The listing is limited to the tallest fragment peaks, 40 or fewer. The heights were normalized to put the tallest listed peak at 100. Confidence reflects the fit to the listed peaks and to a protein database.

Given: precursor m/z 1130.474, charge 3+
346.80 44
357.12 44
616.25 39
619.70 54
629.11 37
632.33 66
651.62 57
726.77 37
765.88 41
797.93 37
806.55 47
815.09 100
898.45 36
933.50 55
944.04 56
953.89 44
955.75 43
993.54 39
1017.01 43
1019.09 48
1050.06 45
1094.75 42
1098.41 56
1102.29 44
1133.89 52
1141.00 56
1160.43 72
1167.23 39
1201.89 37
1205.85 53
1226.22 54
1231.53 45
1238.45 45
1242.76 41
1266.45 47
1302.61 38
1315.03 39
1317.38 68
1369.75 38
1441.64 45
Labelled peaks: no ion series assigned
Likeliest peptide: none found

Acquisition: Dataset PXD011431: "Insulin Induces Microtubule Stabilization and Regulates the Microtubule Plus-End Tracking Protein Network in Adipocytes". Organisms in this study: Rattus norvegicus and Mus musculus. The study asks how insulin regulates microtubules and the plus-end tracking protein network, centred on CLASP2 and G2L1, in 3T3-L1 adipocytes. Targeted phosphoproteomics of immunoprecipitated proteins in insulin-treated versus untreated cells, and G2L1 interactome studies, were done by gel-based LC-MS. Immunoprecipitation, SDS-PAGE with Coomassie stain; interactome lanes cut into seven slices or single protein bands excised; in-gel trypsin digestion, C18 desalting; LC-MS/MS on Orbitrap Elite and Orbitrap Fusion Lumos. Low-resolution MS/MS; allow 0.5 m/z on fragment masses.